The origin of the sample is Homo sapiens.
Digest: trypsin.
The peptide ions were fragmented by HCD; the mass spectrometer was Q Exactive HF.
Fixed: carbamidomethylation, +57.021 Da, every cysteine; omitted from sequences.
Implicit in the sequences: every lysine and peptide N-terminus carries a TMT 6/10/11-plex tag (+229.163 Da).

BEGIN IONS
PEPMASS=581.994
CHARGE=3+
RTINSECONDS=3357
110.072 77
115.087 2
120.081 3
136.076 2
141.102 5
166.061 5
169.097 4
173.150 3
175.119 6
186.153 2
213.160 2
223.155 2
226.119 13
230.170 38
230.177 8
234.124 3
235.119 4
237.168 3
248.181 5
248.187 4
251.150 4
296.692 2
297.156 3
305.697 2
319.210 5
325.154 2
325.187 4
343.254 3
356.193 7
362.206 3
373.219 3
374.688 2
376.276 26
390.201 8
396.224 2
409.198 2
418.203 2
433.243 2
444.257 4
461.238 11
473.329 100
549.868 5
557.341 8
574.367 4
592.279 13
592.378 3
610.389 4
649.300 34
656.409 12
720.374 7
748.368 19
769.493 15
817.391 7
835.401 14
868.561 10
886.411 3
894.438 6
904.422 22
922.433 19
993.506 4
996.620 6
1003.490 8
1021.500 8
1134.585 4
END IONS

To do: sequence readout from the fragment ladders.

The precursor ion at m/z 581.994 carries charge 3+, so its neutral mass is 1742.960 Da.

Reading the y ions from the C-terminus, with water plus a proton (19.018) as the start:
y1 376.276: +357.258 = K(+229.16)
y2 473.329: +97.053 = P
y3 610.389: +137.060 = H
Whole peptide (MH+) minus the last y ion: 1133.58 = a gap, left open

From a start of one proton (1.007), the b ions read from the N-terminal end:
b1 390.201: +389.194 = C(+57.02) with the terminal +229.16
b2 461.238: +71.037 = A
b3 592.279: +131.041 = M
b4 649.300: +57.021 = G
b5 748.368: +99.068 = V
b6 835.401: +87.033 = S
b7 922.433: +87.032 = S
b8 1021.500: +99.067 = V
b9 1134.585: +113.085 = L/I
Last b ion to MH+ minus water: 591.37 = a gap, left open

The peptide comes out as CAMGVSSVIHPK, calculated mass 1742.958 Da. The ladders do not distinguish L from I.

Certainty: high, 99%
Peak identities: y1 = 376.28, y2 = 473.33, y2^2 = 237.17, y3 = 610.39, y3^2 = 305.70, b1 = 390.20, b2 = 461.24, b3 = 592.28, b4 = 649.30, b5 = 748.37, b6 = 835.40, b7 = 922.43, b8 = 1021.50, b9 = 1134.59, y3-H2O = 592.38, b6-H2O = 817.39, b7-H2O = 904.42, b8-H2O = 1003.49, a1 = 362.21, a2 = 433.24, a5 = 720.37, a7 = 894.44, a8 = 993.51, int(VI) = 213.16, int(IH-CO) = 223.16, int(HP) = 235.12, int(IH) = 251.15, H immonium = 110.07, intact tag = 230.17